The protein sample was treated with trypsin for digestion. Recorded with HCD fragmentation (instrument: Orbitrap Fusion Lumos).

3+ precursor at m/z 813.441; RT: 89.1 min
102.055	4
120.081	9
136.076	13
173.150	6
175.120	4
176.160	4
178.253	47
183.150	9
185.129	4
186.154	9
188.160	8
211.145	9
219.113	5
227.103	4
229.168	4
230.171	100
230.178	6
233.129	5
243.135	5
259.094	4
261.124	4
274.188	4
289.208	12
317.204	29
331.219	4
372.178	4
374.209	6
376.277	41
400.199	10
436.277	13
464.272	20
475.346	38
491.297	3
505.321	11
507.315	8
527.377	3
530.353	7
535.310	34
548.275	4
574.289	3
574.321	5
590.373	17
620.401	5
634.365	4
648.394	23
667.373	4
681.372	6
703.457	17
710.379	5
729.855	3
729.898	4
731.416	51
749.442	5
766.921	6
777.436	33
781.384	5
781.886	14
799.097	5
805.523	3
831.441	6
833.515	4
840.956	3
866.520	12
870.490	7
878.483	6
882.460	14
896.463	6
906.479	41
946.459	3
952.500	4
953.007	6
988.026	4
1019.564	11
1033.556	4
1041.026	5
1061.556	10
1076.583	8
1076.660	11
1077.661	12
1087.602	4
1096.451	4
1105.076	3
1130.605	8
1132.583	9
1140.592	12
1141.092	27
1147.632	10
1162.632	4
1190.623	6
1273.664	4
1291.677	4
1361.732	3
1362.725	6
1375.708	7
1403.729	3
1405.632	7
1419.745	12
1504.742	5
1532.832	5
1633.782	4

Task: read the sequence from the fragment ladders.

A neutral mass of 2437.301 Da follows from the precursor at m/z 813.441 with charge 3+.

Reading the y ions from the C-terminus, with water plus a proton (19.018) as the start:
y1 376.277: +357.259 = K(+229.16)
y2 505.321: +129.044 = E
y3 634.365: +129.044 = E
y4 731.416: +97.051 = P
y ion 1147.632: +416.216 = residues left unassigned
y ion 1362.725: +215.093 = tentatively N + T, or Q + S, order unknown
y ion 1419.745: +57.020 = G
y ion 1532.832: +113.087 = L/I
The whole peptide (MH+) lies 905.48 above the last y ion, matching residues left unassigned

Start at 1.007 (a proton) and follow the b series from the N-terminus:
b1 317.204: +316.197 = S with the terminal +229.16
b2 464.272: +147.068 = F
b3 535.310: +71.038 = A
b4 648.394: +113.084 = L/I
b5 777.436: +129.042 = E
b6 906.479: +129.043 = E
b7 1019.564: +113.085 = L/I
b8 1076.583: +57.019 = G
b9 1190.623: +114.040 = N
b10 1291.677: +101.054 = T

The steps fix (tmt)-SFALEELGNT[gap 416.216]PEEK(tmt), where a mass stands for residues that they leave open. I and L are not distinguished.

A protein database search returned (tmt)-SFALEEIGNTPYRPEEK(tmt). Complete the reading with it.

- PYR: calculated 416.217, observed 416.216
Its calculated mass is 2437.289 Da, and the precursor gives 2437.301.

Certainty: secure, 99%
Annotated peaks:
376.277: y(1)
505.321: y(2)
634.365: y(3)
731.416: y(4)
1147.632: y(7)
574.321: y(7)^2
1362.725: y(9)
1419.745: y(10)
710.379: y(10)^2
1532.832: y(11)
766.921: y(11)^2
831.441: y(12)^2
952.500: y(14)^2
988.026: y(15)^2
1061.556: y(16)^2
317.204: b(1)
464.272: b(2)
535.310: b(3)
648.394: b(4)
777.436: b(5)
906.479: b(6)
1019.564: b(7)
1076.583: b(8)
1190.623: b(9)
1291.677: b(10)
870.490: y(5)-17
1033.556: y(6)-17
1130.605: y(7)-17
1273.664: b(10)-18
289.208: a(1)
436.277: a(2)
507.315: a(3)
620.401: a(4)
749.442: a(5)
878.483: a(6)
1162.632: a(9)
185.129: int(AL)
219.113: int(FA)
227.103: int(PE)
233.129: int(PY-28)
243.135: int(LE)
259.094: int(EE)
261.124: int(PY)
372.178: int(LEE)
102.055: E immonium
120.081: F immonium
136.076: Y immonium
230.171: whole tag
953.007: y(14)^2 13C